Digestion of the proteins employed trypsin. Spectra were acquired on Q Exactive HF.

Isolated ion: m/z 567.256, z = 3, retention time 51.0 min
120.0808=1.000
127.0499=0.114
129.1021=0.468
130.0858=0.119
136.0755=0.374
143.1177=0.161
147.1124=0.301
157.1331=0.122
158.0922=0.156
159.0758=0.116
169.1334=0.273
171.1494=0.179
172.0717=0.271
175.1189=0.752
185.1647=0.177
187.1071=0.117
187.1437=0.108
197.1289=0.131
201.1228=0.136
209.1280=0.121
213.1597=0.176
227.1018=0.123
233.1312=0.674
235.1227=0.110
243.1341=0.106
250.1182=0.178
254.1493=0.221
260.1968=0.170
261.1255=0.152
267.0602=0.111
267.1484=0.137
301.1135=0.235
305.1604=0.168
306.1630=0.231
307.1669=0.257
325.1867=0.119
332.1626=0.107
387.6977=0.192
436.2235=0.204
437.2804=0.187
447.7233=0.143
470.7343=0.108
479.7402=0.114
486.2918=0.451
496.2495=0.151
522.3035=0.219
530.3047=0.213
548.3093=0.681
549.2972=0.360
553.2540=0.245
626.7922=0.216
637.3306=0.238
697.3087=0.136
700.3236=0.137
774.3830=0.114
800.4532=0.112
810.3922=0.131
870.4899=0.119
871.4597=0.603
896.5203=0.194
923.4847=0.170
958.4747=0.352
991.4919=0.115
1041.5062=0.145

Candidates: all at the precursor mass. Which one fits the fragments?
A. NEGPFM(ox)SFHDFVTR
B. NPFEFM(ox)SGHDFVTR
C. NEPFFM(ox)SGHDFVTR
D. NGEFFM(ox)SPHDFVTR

(D)
A count of matched b and y ions gives 7 for A, 5 for B, 5 for C and 13 for D.

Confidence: 99%
Ions assigned: 175.1189 y1 | 522.3035 y4 | 637.3306 y5 | 774.3830 y6 | 387.6977 y6^2+ | 436.2235 y7^2+ | 958.4747 y8 | 479.7402 y8^2+ | 553.2540 y9^2+ | 626.7922 y10^2+ | 700.3236 y11^2+ | 172.0717 b2 | 301.1135 b3 | 158.0922 y1-NH3 | 470.7343 y8-H2O^2+ | 1041.5062 y9-CH4SO | 120.0808 F immonium